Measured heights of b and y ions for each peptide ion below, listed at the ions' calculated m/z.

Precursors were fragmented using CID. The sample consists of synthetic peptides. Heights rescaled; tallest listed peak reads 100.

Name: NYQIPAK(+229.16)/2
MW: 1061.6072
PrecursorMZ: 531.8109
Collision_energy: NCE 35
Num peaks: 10
278.114 2 b2
376.276 3 y1
393.258 3 y5²⁺
406.172 17 b3
447.313 1 y2
519.256 59 b4
544.366 100 y3
657.450 9 y4
687.346 1 b6
785.508 3 y5

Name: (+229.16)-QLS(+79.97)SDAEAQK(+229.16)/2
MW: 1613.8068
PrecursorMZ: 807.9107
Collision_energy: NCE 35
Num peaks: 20
358.229 9 b1
376.276 8 y1
471.313 6 b2
489.259 2 y7²⁺
504.334 6 y2
572.758 2 y8²⁺
575.371 16 y3
638.311 2 b3
704.414 7 y4
725.343 3 b4
775.451 100 y5
840.370 17 b5
890.478 5 y6
911.407 3 b6
977.510 24 y7
1040.450 8 b7
1111.487 4 b8
1144.508 5 y8
1239.546 5 b9
1257.593 4 y9

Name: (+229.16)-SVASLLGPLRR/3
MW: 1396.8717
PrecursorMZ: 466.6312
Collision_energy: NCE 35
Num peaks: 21
175.119 31 y1
271.182 28 y4²⁺
299.693 45 y5²⁺
317.202 4 b1
331.220 3 y2
356.235 21 y6²⁺
412.777 7 y7²⁺
416.271 8 b2
444.304 4 y3
456.293 11 y8²⁺
487.308 15 b3
491.811 4 y9²⁺
541.357 36 y4
574.340 65 b4
598.378 59 y5
612.387 100 b10²⁺
687.424 91 b5
711.462 8 y6
800.508 16 b6
857.529 12 b7
1067.666 2 b9

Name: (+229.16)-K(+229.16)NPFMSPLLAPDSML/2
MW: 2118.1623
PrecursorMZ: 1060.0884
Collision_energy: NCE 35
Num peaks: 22
562.254 24 y5
587.428 7 b1
630.862 3 b7²⁺
633.291 10 y6
687.404 36 b8²⁺
701.471 17 b2
743.946 72 b9²⁺
746.375 2 y7
779.465 100 b10²⁺
827.991 1 b11²⁺
885.505 35 b12²⁺
929.021 12 b13²⁺
945.592 9 b4
956.512 9 y9
994.541 14 b14²⁺
1043.544 3 y10
1076.633 18 b5
1163.665 25 b6
1373.802 14 b8
1418.706 3 y13
1486.886 30 b9
1557.923 50 b10

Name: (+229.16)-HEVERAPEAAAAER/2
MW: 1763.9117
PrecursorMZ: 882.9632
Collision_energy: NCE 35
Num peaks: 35
304.162 2 y2
359.180 1 y7²⁺
367.229 23 b1
375.199 4 y3
446.236 5 y4
496.272 37 b2
517.273 5 y5
521.275 8 y10²⁺
524.790 2 b7²⁺
588.310 84 y6
589.312 39 b8²⁺
595.340 25 b3
624.830 8 b9²⁺
635.331 21 y12²⁺
660.349 25 b10²⁺
695.867 47 b11²⁺
699.852 8 y13²⁺
717.353 7 y7
724.383 74 b4
731.386 32 b12²⁺
795.907 100 b13²⁺
814.405 45 y8
885.442 12 y9
951.521 16 b6
1041.544 29 y10
1048.574 2 b7
1170.586 2 y11
1177.616 65 b8
1248.653 5 b9
1269.655 9 y12
1319.691 4 b10
1390.728 5 b11
1398.697 1 y13
1461.765 6 b12
1590.807 44 b13

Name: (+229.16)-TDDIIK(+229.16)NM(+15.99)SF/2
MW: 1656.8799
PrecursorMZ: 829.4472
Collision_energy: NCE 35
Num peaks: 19
331.218 5 b1
400.154 1 y3
446.245 42 b2
561.272 100 b3
572.853 24 b6²⁺
606.828 1 y8²⁺
629.874 20 b7²⁺
664.342 2 y9²⁺
674.356 16 b4
703.392 18 b8²⁺
746.908 29 b9²⁺
787.440 20 b5
871.455 13 y5
984.539 12 y6
1097.623 53 y7
1144.698 6 b6
1212.650 26 y8
1258.741 1 b7
1327.677 4 y9